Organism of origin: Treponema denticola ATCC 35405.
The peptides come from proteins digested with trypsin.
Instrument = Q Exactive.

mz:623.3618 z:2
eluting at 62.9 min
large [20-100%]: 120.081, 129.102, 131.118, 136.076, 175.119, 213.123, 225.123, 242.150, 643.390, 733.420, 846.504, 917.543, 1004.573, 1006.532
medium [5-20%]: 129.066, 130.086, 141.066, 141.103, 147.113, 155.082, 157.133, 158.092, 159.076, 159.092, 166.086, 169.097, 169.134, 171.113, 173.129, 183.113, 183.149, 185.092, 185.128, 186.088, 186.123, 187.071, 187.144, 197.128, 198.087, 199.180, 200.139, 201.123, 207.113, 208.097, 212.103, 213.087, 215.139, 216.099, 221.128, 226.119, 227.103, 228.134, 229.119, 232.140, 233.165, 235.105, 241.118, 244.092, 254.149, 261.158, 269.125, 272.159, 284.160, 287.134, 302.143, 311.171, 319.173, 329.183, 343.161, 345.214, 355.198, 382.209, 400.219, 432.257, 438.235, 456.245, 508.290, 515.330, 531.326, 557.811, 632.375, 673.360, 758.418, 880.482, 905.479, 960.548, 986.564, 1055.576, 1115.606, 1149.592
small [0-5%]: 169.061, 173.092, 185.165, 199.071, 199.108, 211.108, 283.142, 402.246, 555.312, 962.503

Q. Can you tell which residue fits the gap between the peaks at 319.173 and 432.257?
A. The observed gap, 113.084, agrees with the residue mass of leucine or isoleucine (L/I), 113.084.

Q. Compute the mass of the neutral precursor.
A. Computed: 1244.709 Da. Method: (m/z − 1.00728) × 2.

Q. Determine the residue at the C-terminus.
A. Arginine, R.

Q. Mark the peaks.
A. 175.119 [y1 +R]; 232.140 [y2 +G]; 319.173 [y3 +S]; 432.257 [y4 +L]; 531.326 [y5 +V]; 632.375 [y6 +T]; 733.420 [y7 +T]; 846.504 [y8 +I]; 917.543 [y9 +A]; 1004.573 [y10 +S]; 242.150 [b2 +IQ]; 329.183 [b3 +S]; 400.219 [b4 +A]; 158.092 [y1-NH3]; 302.143 [y3-NH3]; 986.564 [y10-H2O]; 1115.606 [y11-NH3]; 557.811 [y11-H2O 2+]; 225.123 [b2-NH3]; 311.171 [b3-H2O]; 382.209 [b4-H2O]; 254.149 [int SAI-H2O]; 269.125 [int QSA-H2O]; 272.159 [int SAI]; 287.134 [int QSA]

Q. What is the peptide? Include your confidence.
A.
* IQSAITTVLSGR 99%